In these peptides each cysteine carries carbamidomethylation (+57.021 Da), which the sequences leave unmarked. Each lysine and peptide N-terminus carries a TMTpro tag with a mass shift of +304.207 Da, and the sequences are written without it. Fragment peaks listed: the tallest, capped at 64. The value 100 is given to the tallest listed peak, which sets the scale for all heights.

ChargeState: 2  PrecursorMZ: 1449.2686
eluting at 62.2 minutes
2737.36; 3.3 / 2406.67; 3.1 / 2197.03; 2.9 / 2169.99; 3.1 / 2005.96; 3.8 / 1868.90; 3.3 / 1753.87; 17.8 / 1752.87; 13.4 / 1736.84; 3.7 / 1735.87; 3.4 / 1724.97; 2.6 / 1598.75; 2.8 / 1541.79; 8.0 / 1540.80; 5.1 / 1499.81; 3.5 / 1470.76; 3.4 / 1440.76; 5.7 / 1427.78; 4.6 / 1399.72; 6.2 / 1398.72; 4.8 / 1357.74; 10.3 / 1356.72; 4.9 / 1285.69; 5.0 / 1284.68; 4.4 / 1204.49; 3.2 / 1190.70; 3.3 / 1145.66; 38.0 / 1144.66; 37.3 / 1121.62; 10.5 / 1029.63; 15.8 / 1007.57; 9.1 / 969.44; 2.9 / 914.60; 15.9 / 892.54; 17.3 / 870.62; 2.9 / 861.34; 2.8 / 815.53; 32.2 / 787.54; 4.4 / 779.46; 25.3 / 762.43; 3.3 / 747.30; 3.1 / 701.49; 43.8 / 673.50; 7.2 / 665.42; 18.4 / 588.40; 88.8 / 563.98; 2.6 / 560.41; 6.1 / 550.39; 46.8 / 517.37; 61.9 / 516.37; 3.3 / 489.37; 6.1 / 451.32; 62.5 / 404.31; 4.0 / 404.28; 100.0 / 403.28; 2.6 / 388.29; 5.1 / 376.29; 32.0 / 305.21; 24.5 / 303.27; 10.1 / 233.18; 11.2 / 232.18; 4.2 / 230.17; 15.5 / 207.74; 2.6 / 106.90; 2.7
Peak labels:
ion	m/z
y(1)	451.32
y(2)	550.39
y(3)	665.42
y(4)	779.46
y(5)	892.54
y(6)	1007.57
y(7)	1121.62
y(8)	1284.68
y(9)	1399.72
y(11)	1541.79
y(13)	1753.87
y(14)	1868.90
y(17)	2197.03
b(1)	404.28
b(2)	517.37
b(3)	588.40
b(4)	701.49
b(5)	815.53
b(6)	914.60
b(7)	1029.63
b(8)	1144.66
b(10)	1356.72
b(11)	1427.78
b(16)	2005.96
y(4)-NH3	762.43
y(13)-NH3	1736.84
a(1)	376.29
a(2)	489.37
a(3)	560.41
a(4)	673.50
a(5)	787.54
precursor-NH3++	1440.76
whole tag	305.21
b(8) 13C	1145.66
y(8) 13C	1285.69
Best hit: VIAINVDDPDAAN(deam)YNDINDVK
ID confidence: 50%
Competing matches: VIAINVDDPDAANYNDINDVK selected as M+1 (confidence 25%)
Neutral mass: 2896.523 Da

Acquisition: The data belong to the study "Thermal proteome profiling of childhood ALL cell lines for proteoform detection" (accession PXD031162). Material from Homo sapiens was analysed. Cells heated 3 min at 8 temperatures (41–63 °C), freeze-thaw lysis, soluble fraction digested with Lys-C/trypsin, TMTpro 16-plex labeled (two cell lines per set), HiRIEF fractionation (pI 3-10), nanoLC C18 on Q Exactive HF, DDA top5 HCD. Sample conditions: material: cells; health: childhood B cell precursor acute lymphoblastic leukemia; extract: soluble protein after heat treatment; fraction: 55. Proteolysis: trypsin. Mass spectrometer: Q Exactive HF. Fragmentation method: HCD.